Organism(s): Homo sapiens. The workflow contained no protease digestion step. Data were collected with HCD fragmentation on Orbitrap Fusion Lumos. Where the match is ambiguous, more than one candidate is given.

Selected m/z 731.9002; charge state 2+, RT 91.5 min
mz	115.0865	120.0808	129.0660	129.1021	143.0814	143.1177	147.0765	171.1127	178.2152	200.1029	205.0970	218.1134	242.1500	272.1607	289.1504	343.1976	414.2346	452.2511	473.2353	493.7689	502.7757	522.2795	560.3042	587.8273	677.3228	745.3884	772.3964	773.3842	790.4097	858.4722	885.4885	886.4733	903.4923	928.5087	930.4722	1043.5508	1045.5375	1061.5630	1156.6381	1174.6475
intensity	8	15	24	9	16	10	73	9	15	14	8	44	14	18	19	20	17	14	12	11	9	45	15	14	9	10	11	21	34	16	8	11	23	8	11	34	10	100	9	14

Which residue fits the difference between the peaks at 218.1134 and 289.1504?
They sit 71.0370 apart, and that matches alanine (A) (residue mass 71.0371).

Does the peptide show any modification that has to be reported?
The answer is no.

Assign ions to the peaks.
[(147.0765, "y2+"), (218.1134, "y3+"), (289.1504, "y4+"), (560.3042, "y7+"), (205.0970, "b2+"), (677.3228, "b7+"), (790.4097, "b8+"), (903.4923, "b9+"), (1061.5630, "b11+"), (1174.6475, "b12+"), (129.0660, "y2-H2O+"), (200.1029, "y3-H2O+"), (772.3964, "b8-H2O+"), (773.3842, "b8-NH3+"), (885.4885, "b9-H2O+"), (886.4733, "b9-NH3+"), (1043.5508, "b11-H2O+"), (1156.6381, "b12-H2O+"), (115.0865, "internal AA-CO"), (143.0814, "internal AA"), (143.1177, "internal GI-CO"), (171.1127, "internal GI"), (242.1500, "internal GLA"), (272.1607, "internal ITG"), (343.1976, "internal TGLA"), (120.0808, "F immonium")]

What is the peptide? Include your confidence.
1. FGISTGNLITGLAAGA, probability 99%

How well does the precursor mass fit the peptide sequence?
The calculated m/z comes out at 731.8986, for an error of +2.1 ppm.

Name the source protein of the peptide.
Carbamoyl-phosphate synthase [ammonia], mitochondrial (CPS1, P31327), residues 291 to 306.

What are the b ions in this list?
b2, b7, b8, b9, b11 and b12.